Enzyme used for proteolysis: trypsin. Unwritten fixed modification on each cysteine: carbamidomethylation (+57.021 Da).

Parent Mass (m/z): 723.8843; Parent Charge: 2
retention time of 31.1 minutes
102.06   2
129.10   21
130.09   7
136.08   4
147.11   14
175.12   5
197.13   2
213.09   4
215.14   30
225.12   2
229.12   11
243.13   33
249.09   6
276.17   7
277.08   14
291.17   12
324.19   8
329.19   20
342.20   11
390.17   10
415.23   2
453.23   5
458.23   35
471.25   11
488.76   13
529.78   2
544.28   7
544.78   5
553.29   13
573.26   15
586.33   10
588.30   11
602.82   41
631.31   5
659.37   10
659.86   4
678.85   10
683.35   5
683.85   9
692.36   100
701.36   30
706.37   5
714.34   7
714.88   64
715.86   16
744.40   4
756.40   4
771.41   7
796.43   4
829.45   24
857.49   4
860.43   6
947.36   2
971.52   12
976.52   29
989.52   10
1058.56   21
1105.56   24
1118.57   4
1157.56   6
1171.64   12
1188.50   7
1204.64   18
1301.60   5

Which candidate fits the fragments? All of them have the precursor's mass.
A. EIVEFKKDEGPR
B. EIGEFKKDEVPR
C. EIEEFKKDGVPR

A

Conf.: very strong, 99%
Matched peaks: 102.06 a1, 175.12 y1, 215.14 a2, 225.12 b2-18, 229.12 internal VE, 243.13 b2, 276.17 internal FK, 324.19 b3-18, 329.19 y3, 342.20 b3, 415.23 y7(2+), 453.23 b4-18, 458.23 y4, 471.25 b4, 488.76 y8(2+), 544.28 y9-18(2+), 544.78 y9-17(2+), 553.29 y9(2+), 573.26 y5, 588.30 b10(2+), 602.82 y10(2+), 659.37 y11(2+), 701.36 y6, 714.88 precursor-18(2+), 829.45 y7, 971.52 b8-18, 976.52 y8, 989.52 b8, 1105.56 y9, 1118.57 b9, 1204.64 y10
Probable second peptide in the scan: M(ox)ELSNLRPAEGSK (2+, m/z 724.36): 147.11 y1, 277.08 b2, 291.17 y3, 390.17 b3, 744.40 y7, 857.49 y8, 860.43 b7, 1058.56 y10, 1157.56 b10, 1171.64 y11